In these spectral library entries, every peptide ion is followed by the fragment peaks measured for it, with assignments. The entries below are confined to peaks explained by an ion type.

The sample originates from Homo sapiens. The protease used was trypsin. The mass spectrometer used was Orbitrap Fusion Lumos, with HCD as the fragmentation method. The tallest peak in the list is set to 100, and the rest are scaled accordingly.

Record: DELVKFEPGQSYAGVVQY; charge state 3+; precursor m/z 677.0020
182.081;71.9% (y1)
217.082;37.4% (a2)
228.134;50.4% (internal-VQ)
245.077;89.3% (b2)
283.141;26.7% (internal-PGQ)
292.130;87.5% (y2-H2O)
293.114;62.5% (y2-NH3)
310.140;34.7% (y2)
327.203;9.4% (internal-VVQ)
358.161;65.0% (b3)
370.173;9.4% (internal-PGQS)
379.162;9.5% (internal-QSY)
405.214;14.5% (internal-KFE)
409.209;10.9% (y3)
457.230;33.4% (b4)
606.799;25.4% (b11-H2O++)
615.805;21.4% (b11++)
688.335;15.5% (b12-H2O++)
732.856;11.7% (b13++)
752.359;28.6% (b14-H2O++)
761.367;19.7% (b14++)
861.436;100.0% (b7)
1015.510;17.5% (b9)
1143.569;25.4% (b10)
1212.590;30.8% (b11-H2O)
1230.601;28.6% (b11)
1521.723;23.2% (b14)
Confidence: secure